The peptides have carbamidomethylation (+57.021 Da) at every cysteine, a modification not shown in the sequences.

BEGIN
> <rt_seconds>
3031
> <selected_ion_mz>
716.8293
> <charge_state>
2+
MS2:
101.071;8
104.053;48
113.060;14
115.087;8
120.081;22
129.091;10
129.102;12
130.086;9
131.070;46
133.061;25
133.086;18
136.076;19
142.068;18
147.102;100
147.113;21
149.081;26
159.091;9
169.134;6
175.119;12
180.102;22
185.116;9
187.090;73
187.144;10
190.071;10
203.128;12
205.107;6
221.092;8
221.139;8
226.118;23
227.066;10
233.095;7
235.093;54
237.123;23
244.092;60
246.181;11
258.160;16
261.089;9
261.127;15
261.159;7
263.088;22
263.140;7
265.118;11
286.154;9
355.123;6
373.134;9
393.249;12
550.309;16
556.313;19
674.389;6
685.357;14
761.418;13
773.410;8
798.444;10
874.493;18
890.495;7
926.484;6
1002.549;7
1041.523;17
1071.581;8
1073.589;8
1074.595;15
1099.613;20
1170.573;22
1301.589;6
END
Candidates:
1. MMEDQIEYFVK (confident, 99%)
PTMs: none | Monoisotopic mass: 1431.6414 Da | Mass error: +1.8 ppm | Explained intensity: 31% | Bond coverage: 10 of 10 | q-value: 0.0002 | Observed mass: 1431.644 Da | Cleavage: one end was not made by the enzyme | Residues the ladder does not order: none
Ion assignments: 101.071 imm Q, 104.053 imm M, 120.081 imm F, 129.102 y1-H2O+, 130.086 y1-NH3+, 136.076 imm Y, 147.113 y1+, 235.093 a2+, 246.181 y2+, 263.088 b2+, 355.123 internal EDQ-H2O, 373.134 internal EDQ, 393.249 y3+, 556.313 y4+, 685.357 y5+, 798.444 y6+, 926.484 y7+, 1041.523 y8+, 1170.573 y9+, 1301.589 y10+

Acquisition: Digestion enzyme: trypsin. Fragmentation was carried out by HCD, with Q Exactive HF as the instrument.